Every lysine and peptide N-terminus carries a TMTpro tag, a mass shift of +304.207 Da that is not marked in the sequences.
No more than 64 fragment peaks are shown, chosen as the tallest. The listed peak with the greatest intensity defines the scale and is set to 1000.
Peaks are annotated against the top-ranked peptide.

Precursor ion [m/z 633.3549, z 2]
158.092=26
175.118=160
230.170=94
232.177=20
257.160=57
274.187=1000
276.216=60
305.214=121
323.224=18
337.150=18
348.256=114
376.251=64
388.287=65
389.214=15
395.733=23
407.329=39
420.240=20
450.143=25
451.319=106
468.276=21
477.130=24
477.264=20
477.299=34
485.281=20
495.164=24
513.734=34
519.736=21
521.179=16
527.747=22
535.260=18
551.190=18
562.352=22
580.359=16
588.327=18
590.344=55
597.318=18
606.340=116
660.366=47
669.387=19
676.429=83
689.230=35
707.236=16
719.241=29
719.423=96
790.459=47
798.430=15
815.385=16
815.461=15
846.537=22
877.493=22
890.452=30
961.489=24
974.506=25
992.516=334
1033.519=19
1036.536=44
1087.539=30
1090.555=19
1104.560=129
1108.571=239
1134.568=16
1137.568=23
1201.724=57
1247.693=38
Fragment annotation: 175.118 is y1 +R; 274.187 is y2 +V; 389.214 is y3 +D; 660.366 is y6 +LAS; 890.452 is y8 +TE; 376.251 is b1 +A; 477.299 is b2 +T; 606.340 is b3 +E; 719.423 is b4 +L; 790.459 is b5 +A; 877.493 is b6 +S; 992.516 is b7 +D; 158.092 is y1-NH3; 257.160 is y2-NH3; 588.327 is b3-H2O; 974.506 is b7-H2O; 348.256 is a1; 305.214 is tag ion
Match: ATELASDVR [confident]
Mods: only the fixed ones | Molecular formula: C47[13C]7H93N13[15N]2O19 | Calculated mass: 1264.6948 Da | Precursor error: +0.4 ppm | Matched intensity: 57% | Bond coverage: 8 of 8 | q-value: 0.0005

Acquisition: The sample was sourced from Mus musculus. Conditions of this sample: strain: C57BL/6J; genotype: wild type; mixed in run: ages 6, 15, 24 and 30 months. Protease used: trypsin. The experiment used Orbitrap Fusion Lumos as its mass spectrometer.